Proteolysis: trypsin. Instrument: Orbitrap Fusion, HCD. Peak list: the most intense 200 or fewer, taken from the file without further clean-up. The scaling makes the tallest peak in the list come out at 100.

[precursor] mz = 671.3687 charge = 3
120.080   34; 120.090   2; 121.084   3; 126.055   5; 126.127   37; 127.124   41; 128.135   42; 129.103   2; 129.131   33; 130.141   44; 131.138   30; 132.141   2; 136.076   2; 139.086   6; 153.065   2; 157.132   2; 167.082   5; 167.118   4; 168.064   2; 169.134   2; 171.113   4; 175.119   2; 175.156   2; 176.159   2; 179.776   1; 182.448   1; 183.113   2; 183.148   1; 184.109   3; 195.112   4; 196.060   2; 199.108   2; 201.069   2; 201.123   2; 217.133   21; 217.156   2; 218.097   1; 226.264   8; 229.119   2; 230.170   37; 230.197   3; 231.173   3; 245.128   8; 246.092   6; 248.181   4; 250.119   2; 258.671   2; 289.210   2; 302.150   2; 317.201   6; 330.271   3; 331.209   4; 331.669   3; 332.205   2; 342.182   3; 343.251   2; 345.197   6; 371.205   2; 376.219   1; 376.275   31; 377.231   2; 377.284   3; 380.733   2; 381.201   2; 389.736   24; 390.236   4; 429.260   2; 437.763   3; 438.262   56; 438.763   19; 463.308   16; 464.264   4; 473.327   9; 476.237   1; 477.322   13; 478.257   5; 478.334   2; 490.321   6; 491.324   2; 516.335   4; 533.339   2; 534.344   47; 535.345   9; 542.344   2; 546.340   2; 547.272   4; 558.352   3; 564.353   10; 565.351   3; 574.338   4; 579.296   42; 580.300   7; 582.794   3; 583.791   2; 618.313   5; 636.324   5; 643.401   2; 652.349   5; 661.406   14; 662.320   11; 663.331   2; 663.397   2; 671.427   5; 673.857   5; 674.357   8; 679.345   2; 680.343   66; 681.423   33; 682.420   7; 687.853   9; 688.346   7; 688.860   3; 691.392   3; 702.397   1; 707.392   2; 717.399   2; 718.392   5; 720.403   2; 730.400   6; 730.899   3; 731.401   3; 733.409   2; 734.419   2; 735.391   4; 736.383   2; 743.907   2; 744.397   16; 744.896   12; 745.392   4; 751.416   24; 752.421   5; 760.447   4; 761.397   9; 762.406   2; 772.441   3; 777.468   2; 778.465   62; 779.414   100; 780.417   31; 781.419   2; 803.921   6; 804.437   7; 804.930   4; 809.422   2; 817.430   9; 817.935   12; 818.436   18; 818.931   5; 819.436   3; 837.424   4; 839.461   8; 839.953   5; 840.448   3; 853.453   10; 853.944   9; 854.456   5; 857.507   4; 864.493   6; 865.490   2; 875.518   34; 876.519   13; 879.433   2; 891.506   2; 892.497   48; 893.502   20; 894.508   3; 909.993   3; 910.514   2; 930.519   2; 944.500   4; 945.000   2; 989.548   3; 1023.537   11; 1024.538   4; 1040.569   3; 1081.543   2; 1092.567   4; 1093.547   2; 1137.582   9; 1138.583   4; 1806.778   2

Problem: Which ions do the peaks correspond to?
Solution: 376.275 (y1+), 477.322 (y2+), 534.344 (y3+), 778.465 (y5+), 389.736 (y5++), 875.518 (y6+), 438.262 (y6++), 717.399 (y11++), 317.201 (b1+), 579.296 (b3+), 680.343 (b4+), 779.414 (b5+), 892.497 (b6+), 1023.537 (b7+), 1137.582 (b8+), 516.335 (y3-H2O+), 258.671 (y3-H2O++), 663.397 (y4-H2O+), 332.205 (y4-H2O++), 760.447 (y5-H2O+), 380.733 (y5-H2O++), 857.507 (y6-H2O+), 429.260 (y6-H2O++), 761.397 (b5-H2O+), 289.210 (a1+), 652.349 (a4+), 751.416 (a5+), 167.118 (internal PP-CO), 183.113 (internal TV-H2O), 195.112 (internal PP), 201.123 (internal TV), 217.133 (internal PF-CO), 218.097 (internal MN-CO), 245.128 (internal PF), 246.092 (internal MN), 302.150 (internal PFG), 342.182 (internal PPF), 120.080 (imm F), 230.170 (cleaved tag), 126.127 (reporter), 127.124 (reporter), 128.135 (reporter), 129.131 (reporter), 130.141 (reporter), 131.138 (reporter), 121.084 (imm F 13C), 132.141 (reporter 13C), 231.173 (cleaved tag 13C), 390.236 (y5++ 13C), 438.763 (y6++ 13C), 535.345 (y3+ 13C), 580.300 (b3+ 13C), 752.421 (a5+ 13C), 762.406 (b5-H2O+ 13C), 780.417 (b5+ 13C), 781.419 (b5+ 13C2), 876.519 (y6+ 13C), 893.502 (b6+ 13C), 894.508 (b6+ 13C2), 1024.538 (b7+ 13C), 1138.583 (b8+ 13C)

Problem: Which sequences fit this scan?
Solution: [+229.1629]-SFDTVIMNPPFGTK[+229.1629]
Estimated probability: 99%

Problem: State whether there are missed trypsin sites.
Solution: None present.